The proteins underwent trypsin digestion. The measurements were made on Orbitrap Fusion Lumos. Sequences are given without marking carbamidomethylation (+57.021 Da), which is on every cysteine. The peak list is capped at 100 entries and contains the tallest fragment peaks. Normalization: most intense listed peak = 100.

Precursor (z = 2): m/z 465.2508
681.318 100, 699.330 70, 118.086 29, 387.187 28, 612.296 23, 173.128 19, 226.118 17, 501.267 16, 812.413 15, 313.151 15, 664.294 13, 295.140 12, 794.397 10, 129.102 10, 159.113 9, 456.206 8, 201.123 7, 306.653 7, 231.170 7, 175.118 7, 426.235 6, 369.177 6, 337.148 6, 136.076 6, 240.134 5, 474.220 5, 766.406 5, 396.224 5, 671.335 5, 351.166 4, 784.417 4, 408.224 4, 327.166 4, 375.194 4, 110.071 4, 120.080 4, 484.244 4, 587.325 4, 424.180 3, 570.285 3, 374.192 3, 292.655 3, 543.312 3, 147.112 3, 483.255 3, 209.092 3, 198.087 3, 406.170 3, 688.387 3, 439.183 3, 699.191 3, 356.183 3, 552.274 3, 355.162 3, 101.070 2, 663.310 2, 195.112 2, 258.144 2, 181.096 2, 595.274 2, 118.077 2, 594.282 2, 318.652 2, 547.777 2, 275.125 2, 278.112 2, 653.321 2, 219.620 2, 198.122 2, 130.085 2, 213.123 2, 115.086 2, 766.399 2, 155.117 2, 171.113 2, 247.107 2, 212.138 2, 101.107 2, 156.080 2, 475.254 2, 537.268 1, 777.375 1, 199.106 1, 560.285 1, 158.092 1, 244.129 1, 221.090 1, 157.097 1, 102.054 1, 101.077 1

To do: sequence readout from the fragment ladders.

The precursor appears at m/z 465.2508 with charge 2+; its neutral mass is 928.487 Da.

The y series goes from the C-terminus, and its starting value is water plus a proton (19.018):
y1 118.086: +99.068 = V
y2 231.170: +113.084 = L/I
y? 543.312: +312.142 = an unassigned stretch
From the final y ion to the whole peptide (MH+): 386.18 = an unassigned stretch

Starting from a proton (1.007), the b series reads from the N-terminus:
b2 258.144: +257.137 = possibly E + K, or R + T (order not shown)
b3 387.187: +129.043 = E
b4 484.244: +97.057 = P
b5 612.296: +128.052 = Q
b6 699.330: +87.034 = S
b7 812.413: +113.083 = L/I
Mass difference, last b ion to MH+ minus H2O: 99.07 = V

Putting the steps together: [257.137 Da]EPQSLV. This is not a full sequence. L is written for L/I.

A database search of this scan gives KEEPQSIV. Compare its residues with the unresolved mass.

257.137 Da is KE, whose residues add up to 257.138.
Peptide mass: 928.487 Da (calculated).

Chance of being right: 0.99
Fragment matches: 118.086 [y1], 231.170 [y2], 543.312 [y5], 258.144 [b2], 387.187 [b3], 484.244 [b4], 612.296 [b5], 306.653 [b5^2], 699.330 [b6], 812.413 [b7], 240.134 [b2-18], 369.177 [b3-18], 594.282 [b5-18], 595.274 [b5-17], 681.318 [b6-18], 794.397 [b7-18], 101.107 [a1], 671.335 [a6], 784.417 [a7], 173.128 [int(SI-28)], 198.122 [int(PQ-28)], 201.123 [int(SI)], 226.118 [int(PQ)], 295.140 [int(PQS-18)], 313.151 [int(PQS)], 337.148 [int(EPQ-18)], 355.162 [int(EPQ)], 426.235 [int(PQSI)], 101.070 [imm(Q)], 102.054 [imm(E)]